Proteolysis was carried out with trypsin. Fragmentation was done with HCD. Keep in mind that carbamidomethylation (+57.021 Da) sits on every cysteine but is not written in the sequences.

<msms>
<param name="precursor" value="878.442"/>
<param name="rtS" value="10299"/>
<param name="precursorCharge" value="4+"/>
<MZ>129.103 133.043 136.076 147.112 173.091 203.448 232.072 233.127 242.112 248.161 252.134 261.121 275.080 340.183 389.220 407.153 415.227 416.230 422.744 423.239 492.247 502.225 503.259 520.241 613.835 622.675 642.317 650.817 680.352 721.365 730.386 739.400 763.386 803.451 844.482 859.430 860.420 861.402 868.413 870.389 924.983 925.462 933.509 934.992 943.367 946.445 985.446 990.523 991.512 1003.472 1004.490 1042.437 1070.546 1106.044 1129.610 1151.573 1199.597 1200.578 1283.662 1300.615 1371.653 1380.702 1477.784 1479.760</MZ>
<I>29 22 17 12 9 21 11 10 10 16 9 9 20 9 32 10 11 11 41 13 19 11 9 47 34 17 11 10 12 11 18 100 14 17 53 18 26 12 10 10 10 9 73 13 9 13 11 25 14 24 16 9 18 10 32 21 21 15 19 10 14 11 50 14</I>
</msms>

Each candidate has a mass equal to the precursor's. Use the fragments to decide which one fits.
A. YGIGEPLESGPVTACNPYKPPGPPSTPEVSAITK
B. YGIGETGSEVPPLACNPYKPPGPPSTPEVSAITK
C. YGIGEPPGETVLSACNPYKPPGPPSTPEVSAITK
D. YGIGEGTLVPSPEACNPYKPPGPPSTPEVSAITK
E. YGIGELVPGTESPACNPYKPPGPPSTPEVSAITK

Answer: A
Number of matched b and y ions: 22 for A, 17 for B, 17 for C, 17 for D and 17 for E.

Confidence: near certain
Labelled peaks: 147.112 y1 | 248.161 y2 | 844.482 y8 | 422.744 y8^2 | 1129.610 y11 | 613.835 y12^2 | 1283.662 y13 | 1477.784 y15 | 739.400 y15^2 | 803.451 y16^2 | 933.509 y18^2 | 622.675 y18^3 | 990.523 y19^2 | 1070.546 y20^2 | 1106.044 y21^2 | 520.241 b5 | 730.386 b7 | 859.430 b8 | 946.445 b9 | 1003.472 b10 | 1199.597 b12 | 1371.653 b14 | 129.103 y1-H2O | 924.983 y18-NH3^2 | 502.225 b5-H2O | 985.446 b10-H2O | 492.247 a5 | 173.091 int. TA | 242.112 int. SGP | 252.134 int. PPG | 275.080 int. CN | 389.220 int. PYK | 503.259 int. NPYK | 133.043 imm. C(cam) | 136.076 imm. Y